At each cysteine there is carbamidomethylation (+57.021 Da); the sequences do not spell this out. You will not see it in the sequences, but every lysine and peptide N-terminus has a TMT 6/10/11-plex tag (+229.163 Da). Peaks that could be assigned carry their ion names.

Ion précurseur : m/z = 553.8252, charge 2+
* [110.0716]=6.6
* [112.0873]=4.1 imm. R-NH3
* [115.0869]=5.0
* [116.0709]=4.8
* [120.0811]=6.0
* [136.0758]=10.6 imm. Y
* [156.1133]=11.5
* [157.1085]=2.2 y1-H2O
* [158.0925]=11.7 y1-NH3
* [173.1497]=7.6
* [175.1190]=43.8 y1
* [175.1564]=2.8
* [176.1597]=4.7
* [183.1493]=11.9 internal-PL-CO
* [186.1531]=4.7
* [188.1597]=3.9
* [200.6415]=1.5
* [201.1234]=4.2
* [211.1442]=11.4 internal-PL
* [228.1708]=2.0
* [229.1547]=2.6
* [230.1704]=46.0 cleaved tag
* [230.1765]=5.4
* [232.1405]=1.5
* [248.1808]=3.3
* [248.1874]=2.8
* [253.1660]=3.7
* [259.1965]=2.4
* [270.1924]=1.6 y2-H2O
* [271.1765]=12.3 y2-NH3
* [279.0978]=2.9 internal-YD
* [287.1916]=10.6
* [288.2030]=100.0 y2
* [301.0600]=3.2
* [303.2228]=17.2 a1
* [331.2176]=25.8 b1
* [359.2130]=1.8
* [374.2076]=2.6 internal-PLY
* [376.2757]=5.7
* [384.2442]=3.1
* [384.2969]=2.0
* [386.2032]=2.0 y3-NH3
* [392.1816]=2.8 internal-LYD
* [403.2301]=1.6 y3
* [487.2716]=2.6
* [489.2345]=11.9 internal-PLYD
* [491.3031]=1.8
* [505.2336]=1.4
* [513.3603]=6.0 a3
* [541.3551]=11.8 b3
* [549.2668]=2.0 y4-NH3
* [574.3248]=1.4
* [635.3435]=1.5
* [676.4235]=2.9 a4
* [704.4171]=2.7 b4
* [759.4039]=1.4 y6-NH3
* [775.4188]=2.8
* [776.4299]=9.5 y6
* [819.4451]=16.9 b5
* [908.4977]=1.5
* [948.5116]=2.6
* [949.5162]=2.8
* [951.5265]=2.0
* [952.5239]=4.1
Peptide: TPLYDLR
Chance of being right: 99%
Modified residues: only the fixed ones
Mass error: +2.2 ppm
Matched intensity: 73%
Cleavages seen: 5 of 6
From protein: Protein MEMO1 (MEMO1, Q9Y316)
Taxon: Homo sapiens
Precursor neutral mass: 1105.636 Da
Order taken from the database: P2-L3

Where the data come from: The specimen is from Homo sapiens. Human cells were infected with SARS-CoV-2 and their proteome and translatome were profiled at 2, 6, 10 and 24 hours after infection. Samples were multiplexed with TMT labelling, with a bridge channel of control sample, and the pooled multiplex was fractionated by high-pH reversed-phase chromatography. Sample conditions: run type: fraction series; material: cells; fraction: 4. Enzyme used for proteolysis: trypsin. Spectra were acquired by HCD fragmentation; the instrument was Q Exactive HF.